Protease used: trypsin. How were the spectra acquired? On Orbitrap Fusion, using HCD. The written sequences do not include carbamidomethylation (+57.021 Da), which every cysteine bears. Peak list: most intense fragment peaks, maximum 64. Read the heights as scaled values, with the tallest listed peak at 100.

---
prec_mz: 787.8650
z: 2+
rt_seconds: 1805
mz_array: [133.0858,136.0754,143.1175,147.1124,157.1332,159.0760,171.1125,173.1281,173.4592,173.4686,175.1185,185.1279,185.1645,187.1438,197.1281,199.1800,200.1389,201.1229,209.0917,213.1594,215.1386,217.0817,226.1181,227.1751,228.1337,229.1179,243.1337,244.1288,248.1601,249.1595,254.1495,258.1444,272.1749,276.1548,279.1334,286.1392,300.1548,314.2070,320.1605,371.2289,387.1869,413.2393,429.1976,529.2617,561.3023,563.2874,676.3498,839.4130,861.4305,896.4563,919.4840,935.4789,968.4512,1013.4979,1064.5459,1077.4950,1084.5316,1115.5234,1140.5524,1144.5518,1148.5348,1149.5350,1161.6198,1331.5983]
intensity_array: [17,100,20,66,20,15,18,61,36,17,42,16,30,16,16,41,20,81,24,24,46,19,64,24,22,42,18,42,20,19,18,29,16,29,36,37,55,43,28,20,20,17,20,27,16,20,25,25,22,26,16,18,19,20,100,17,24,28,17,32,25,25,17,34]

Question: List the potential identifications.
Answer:
- DKSEFEYGTLEEK, 99%

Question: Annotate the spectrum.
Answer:
136.0754	Y immonium
147.1124	y1
226.1181	b2-H2O
244.1288	b2
258.1444	y2-H2O
276.1548	y2
387.1869	y3-H2O
676.3498	y6
839.4130	y7
968.4512	y8
1115.5234	y9
1331.5983	y11

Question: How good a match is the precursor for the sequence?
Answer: Calculation gives m/z 787.8647, hence an error of +0.4 ppm.

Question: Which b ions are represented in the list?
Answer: b2.

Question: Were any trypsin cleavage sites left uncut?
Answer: The sequence shows 1: after K2.

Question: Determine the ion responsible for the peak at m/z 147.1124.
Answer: m/z 147.1124 = y1; the last residue (K), charge 1+.